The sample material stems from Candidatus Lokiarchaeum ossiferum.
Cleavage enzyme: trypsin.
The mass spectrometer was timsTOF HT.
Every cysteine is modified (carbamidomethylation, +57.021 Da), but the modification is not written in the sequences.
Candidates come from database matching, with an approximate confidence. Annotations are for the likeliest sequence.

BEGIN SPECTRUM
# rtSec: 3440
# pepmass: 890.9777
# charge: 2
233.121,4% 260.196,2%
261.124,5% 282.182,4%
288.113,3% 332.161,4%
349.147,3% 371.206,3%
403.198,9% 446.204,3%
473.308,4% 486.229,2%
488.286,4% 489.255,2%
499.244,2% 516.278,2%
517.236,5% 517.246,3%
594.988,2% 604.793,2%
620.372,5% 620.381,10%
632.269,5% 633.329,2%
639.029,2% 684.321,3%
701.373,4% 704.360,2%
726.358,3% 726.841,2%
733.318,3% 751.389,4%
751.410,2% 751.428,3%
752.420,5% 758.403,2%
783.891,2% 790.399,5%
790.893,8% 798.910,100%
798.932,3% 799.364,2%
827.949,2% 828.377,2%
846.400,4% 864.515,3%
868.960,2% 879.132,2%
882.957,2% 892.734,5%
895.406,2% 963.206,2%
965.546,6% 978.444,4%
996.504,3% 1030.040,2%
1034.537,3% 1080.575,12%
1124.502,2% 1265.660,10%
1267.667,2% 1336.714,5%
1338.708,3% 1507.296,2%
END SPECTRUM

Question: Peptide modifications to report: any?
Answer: Nope.

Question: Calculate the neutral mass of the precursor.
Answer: In daltons, 1779.941, from (m/z − 1.00728) × 2.

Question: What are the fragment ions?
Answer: 260.20 -> y2 | 473.31 -> y4 | 620.38 -> y5 | 751.41 -> y6 | 864.52 -> y7 | 965.55 -> y8 | 1080.58 -> y9 | 1265.66 -> y11 | 633.33 -> y11++ | 1336.71 -> y12 | 798.91 -> y14++ | 282.18 -> b3 | 516.28 -> b5 | 701.37 -> b7 | 790.40 -> y14-NH3++ | 799.36 -> b8-NH3 | 488.29 -> a5 | 261.12 -> int PY | 332.16 -> int PYA | 446.20 -> int PYAN | 632.27 -> int PYANAD

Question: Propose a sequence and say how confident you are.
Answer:
  AIPYANADTIMFVNIK: almost certain, 99%

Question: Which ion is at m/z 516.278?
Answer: The peak at m/z 516.278 is assigned to b5, which represents the first 5 residues (AIPYA), charge 1+.